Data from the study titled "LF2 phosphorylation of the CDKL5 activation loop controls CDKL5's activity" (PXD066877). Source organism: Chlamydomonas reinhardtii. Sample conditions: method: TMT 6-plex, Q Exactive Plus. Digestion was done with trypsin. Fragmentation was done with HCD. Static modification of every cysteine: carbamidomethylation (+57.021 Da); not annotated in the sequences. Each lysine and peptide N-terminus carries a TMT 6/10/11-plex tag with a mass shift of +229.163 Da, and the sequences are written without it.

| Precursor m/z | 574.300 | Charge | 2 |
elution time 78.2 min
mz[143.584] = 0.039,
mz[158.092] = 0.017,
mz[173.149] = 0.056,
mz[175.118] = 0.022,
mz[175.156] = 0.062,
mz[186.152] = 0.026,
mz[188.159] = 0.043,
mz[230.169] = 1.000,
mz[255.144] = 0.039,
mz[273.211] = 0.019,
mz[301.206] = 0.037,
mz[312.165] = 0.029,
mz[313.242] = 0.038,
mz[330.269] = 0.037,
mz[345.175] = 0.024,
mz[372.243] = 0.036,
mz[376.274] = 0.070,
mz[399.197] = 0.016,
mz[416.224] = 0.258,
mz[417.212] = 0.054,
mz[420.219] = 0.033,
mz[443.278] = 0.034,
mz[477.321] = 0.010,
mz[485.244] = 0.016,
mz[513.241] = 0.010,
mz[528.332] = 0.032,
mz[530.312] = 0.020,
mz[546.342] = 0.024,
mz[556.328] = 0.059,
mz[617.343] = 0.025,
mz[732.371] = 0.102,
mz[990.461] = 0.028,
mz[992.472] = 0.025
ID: AAASSDSGPR
Confidence in the match: 99%
Calculated mass: 1146.5832 Da | Bond coverage: 7 of 9 | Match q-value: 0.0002 | Protein match: Cilia- and flagella-associated protein 46 (CFAP46, A8ICS9) | Location: 370-379 | Species: Chlamydomonas reinhardtii
Explained peaks:
158.092 → y1-NH3
175.118 → y1
230.169 → intact tag
255.144 → y2-NH3
273.211 → a1
301.206 → b1
312.165 → y3-NH3
372.243 → b2
399.197 → y4-NH3
416.224 → y4
443.278 → b3
513.241 → y5-H2O
530.312 → b4
617.343 → b5
732.371 → b6